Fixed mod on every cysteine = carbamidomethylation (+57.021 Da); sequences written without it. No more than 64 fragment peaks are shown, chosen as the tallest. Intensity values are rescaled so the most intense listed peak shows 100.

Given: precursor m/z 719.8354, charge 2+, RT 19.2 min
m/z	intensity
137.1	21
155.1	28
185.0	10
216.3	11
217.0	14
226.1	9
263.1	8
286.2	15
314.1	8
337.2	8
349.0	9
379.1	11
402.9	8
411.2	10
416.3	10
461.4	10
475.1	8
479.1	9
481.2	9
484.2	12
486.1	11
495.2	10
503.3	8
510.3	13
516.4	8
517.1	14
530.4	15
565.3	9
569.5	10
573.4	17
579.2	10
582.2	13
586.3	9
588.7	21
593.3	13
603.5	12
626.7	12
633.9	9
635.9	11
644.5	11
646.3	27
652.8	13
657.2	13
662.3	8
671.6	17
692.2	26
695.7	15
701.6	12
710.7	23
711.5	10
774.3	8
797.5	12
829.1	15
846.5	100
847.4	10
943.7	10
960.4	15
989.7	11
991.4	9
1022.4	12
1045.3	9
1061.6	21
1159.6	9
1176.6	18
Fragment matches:
- 155.1: y1
- 226.1: y2
- 484.2: y4
- 846.5: y7
- 960.4: y8
- 1061.6: y9
- 1176.6: y10
- 646.3: y11 2+
- 263.1: b2
- 479.1: b4
- 593.3: b5
- 137.1: y1-H2O
- 337.2: y3-H2O
- 1159.6: y10-NH3
- 565.3: a5
- 847.4: y7 isotope
Match: FDDTNPEK[+8.0142]EEAK[+8.0142]
Estimated confidence: high
Alternatives: none
Molecular formula: C48[13C]12H91N11[15N]4O25 | Precursor mass error: -2.2 ppm | Intensity explained: 36% | Cleavages seen: 8 of 11 | Taxon: Homo sapiens | Observed mass: 1437.656 Da | Order taken from the database: P6-K8

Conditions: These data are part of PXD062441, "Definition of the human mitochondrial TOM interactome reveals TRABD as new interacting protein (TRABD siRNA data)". The material is from Homo sapiens. Conditions of this sample: strain: HEK293 Flp-In T-REx; material: whole cell lysate; medium: SILAC DMEM high glucose with 10% dialyzed FBS; time: 72 h after siRNA transfection; silac mix: TRABD siRNA versus non-targeting siRNA. The digesting enzyme was trypsin. Fragmentation by HCD; spectra measured on Orbitrap Ascend. Expect fragment mass errors of up to 0.5 m/z.